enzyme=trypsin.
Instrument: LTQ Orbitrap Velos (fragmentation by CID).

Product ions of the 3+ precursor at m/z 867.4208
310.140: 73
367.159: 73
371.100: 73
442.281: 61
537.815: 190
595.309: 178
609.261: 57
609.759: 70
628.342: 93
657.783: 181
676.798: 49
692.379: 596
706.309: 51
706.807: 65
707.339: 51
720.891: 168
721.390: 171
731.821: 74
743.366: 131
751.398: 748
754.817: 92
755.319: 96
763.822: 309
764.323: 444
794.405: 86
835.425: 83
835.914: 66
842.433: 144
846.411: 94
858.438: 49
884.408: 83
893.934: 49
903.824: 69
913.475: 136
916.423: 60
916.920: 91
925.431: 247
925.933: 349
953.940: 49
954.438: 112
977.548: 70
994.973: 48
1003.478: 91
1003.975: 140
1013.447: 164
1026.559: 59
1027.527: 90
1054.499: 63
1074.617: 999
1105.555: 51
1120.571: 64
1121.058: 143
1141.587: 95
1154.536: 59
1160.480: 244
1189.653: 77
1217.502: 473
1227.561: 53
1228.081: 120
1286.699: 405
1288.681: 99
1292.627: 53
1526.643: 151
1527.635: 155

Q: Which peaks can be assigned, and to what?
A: 595.309 (y5) | 751.398 (y7 +GV) | 1074.617 (y10 +PIL) | 537.815 (y10(2+)) | 1189.653 (y11 +D) | 1286.699 (y12 +P) | 692.379 (y13(2+) +P) | 720.891 (y14(2+) +G) | 794.405 (y15(2+) +M(ox)) | 1027.527 (y19(2+)) | 1120.571 (y20(2+) +W) | 884.408 (b7) | 1013.447 (b8 +E) | 1160.480 (b9 +M(ox)) | 1217.502 (b10 +G) | 609.261 (b10(2+)) | 657.783 (b11(2+) +P) | 706.309 (b12(2+) +P) | 1526.643 (b13 +D) | 763.822 (b13(2+)) | 925.431 (b16(2+) +PIL) | 953.940 (b17(2+) +G) | 1003.478 (b18(2+) +V) | 1227.561 (b22(2+)) | 754.817 (b13-18(2+)) | 916.423 (b16-18(2+)) | 310.140 (int. PPD) | 367.159 (int. GPPD) | 609.759 (b10(2+)+i) | 706.807 (b12(2+)+i) | 721.390 (y14(2+)+i) | 755.319 (b13-18(2+)+i) | 764.323 (b13(2+)+i) | 916.920 (b16-18(2+)+i) | 925.933 (b16(2+)+i) | 1003.975 (b18(2+)+i) | 1527.635 (b13+i)

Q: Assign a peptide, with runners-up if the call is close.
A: SSWWTHVEM(ox)GPPDPILGVTEAFK (99%)

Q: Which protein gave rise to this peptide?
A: Aspartate aminotransferase, mitochondrial (GOT2, P00505), residues 30 to 52.

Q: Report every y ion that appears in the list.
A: y5, y7, y10, y11, y12, y13, y14, y15, y19 and y20.

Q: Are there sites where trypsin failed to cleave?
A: The peptide contains none.

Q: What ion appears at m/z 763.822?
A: m/z 763.822 = b13(2+); the first 13 residues (SSWWTHVEMGPPD), charge 2+.